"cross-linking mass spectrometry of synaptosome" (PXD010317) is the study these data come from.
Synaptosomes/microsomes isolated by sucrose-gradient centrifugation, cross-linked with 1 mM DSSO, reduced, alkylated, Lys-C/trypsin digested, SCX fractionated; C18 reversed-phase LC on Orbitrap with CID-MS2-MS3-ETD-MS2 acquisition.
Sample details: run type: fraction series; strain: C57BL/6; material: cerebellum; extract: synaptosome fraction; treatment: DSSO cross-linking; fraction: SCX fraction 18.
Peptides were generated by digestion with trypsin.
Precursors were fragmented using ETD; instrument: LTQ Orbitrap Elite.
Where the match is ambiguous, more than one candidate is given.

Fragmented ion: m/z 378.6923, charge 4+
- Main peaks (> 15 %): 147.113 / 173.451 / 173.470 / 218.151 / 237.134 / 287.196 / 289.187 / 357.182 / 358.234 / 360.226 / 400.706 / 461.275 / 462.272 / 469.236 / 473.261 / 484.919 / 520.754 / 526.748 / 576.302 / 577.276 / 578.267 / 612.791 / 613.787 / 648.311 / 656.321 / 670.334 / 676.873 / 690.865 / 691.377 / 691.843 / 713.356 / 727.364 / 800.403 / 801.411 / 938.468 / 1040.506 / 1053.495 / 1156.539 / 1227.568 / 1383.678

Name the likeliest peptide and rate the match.
SIAATDHEPTDARK 0.99

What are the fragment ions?
  147.11 y1
  218.15 c2
  237.13 z4^2
  287.20 z2
  289.19 c3
  357.18 c7^2
  358.23 z3
  360.23 c4
  400.71 z7^2
  461.28 c5
  469.24 z8^2
  473.26 z4
  520.75 c10^2
  526.75 z9^2
  576.30 c6
  577.28 z10^2
  578.27 c11^2
  612.79 z11^2
  613.79 c12^2
  648.31 z12^2
  691.84 c13^2
  713.36 c7
  800.40 z7
  801.41 z7+H
  938.47 z8+H
  1040.51 c10
  1053.50 z9+H